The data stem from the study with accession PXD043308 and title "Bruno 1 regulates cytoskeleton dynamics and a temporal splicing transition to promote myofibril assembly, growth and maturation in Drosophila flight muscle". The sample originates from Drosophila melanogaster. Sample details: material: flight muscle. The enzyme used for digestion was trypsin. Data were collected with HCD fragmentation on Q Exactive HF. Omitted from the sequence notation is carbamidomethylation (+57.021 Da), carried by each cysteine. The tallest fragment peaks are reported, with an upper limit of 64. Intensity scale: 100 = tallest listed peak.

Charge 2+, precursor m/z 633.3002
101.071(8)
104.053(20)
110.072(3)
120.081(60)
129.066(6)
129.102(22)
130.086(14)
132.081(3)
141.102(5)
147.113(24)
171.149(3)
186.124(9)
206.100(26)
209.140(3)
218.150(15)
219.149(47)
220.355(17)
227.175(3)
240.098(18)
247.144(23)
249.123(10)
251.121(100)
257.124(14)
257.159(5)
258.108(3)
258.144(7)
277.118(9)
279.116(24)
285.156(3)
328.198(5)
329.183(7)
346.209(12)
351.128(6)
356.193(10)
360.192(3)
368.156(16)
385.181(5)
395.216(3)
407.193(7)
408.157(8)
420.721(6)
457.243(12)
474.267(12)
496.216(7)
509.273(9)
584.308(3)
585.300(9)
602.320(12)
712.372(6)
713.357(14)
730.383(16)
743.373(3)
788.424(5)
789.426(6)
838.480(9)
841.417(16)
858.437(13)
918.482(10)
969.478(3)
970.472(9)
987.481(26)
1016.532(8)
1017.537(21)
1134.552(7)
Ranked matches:
* MFEQQQQQAK, 99%
PTMs: none; Formula: C53H84N16O18S; Error: -0.9 ppm; Share of listed intensity explained: 64%; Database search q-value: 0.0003; From protein: Stretchin-Mlck, isoform R (Strn-Mlck, A1ZA73)
Fragment matches: 101.07 -> Q immonium, 104.05 -> M immonium, 120.08 -> F immonium, 129.10 -> y1-H2O, 130.09 -> y1-NH3, 147.11 -> y1, 218.15 -> y2, 240.10 -> internal EQ-H2O, 249.12 -> internal FE-CO, 251.12 -> a2, 257.12 -> internal QQ, 258.11 -> internal EQ, 277.12 -> internal FE, 279.12 -> b2, 328.20 -> y3-H2O, 329.18 -> y3-NH3, 346.21 -> y3, 385.18 -> internal QQQ, 408.16 -> b3, 457.24 -> y4-NH3, 474.27 -> y4, 585.30 -> y5-NH3, 602.32 -> y5, 713.36 -> y6-NH3, 730.38 -> y6, 841.42 -> y7-NH3, 858.44 -> y7, 969.48 -> y8-H2O, 970.47 -> y8-NH3, 987.48 -> y8, 1134.55 -> y9